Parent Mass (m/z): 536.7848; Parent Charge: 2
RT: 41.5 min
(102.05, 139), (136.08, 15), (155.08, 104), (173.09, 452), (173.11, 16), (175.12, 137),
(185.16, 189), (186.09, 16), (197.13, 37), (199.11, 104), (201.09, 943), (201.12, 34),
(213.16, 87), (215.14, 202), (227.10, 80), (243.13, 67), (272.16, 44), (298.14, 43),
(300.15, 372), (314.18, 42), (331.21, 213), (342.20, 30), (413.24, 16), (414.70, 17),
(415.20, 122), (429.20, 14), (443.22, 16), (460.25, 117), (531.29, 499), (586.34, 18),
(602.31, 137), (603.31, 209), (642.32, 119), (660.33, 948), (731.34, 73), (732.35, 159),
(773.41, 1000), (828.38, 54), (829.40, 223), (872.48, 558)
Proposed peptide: AEVLEAEGVR
Conf.: very high, 99%
PTMs: none | Intensity explained: 81% | Bonds covered: 7 of 9 | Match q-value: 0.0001 | Source protein: Protein QmcA (VC_0976, Q9KTC6) | Organism: Vibrio cholerae | Order not shown by the fragments: A1-E2, G8-V9
Fragment assignments: y1 (175.12); y3 (331.21); y4 (460.25); y5 (531.29); y6 (660.33); y7 (773.41); y8 (872.48); b2 (201.09); b3 (300.15); b4 (413.24); y3-NH3 (314.18); y6-H2O (642.32); a2 (173.09); a3 (272.16); internal VL-CO (185.16); internal VL (213.16); internal LE-CO (215.14); internal LE (243.13); internal EVL (342.20); immonium E (102.05)

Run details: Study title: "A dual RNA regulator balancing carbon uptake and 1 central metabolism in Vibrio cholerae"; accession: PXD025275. Source organism: Vibrio cholerae O1 biovar El Tor str. N16961. Co-immunoprecipitation proteomics to identify proteins binding the small protein VcdP in Vibrio cholerae. Wild-type cells carrying an empty vector control or a SPA-tagged VcdP over-expression plasmid were pulled down with anti-FLAG antibody, in three replicates each. Conditions of this sample: material: cell lysate immunoprecipitate; genotype: wild type with SPA-tagged vcdP over-expression plasmid; treatment: anti-FLAG pull-down; medium: LB; time: mid-log phase. The digestion used trypsin. Instrument and fragmentation method: Q Exactive Plus, HCD.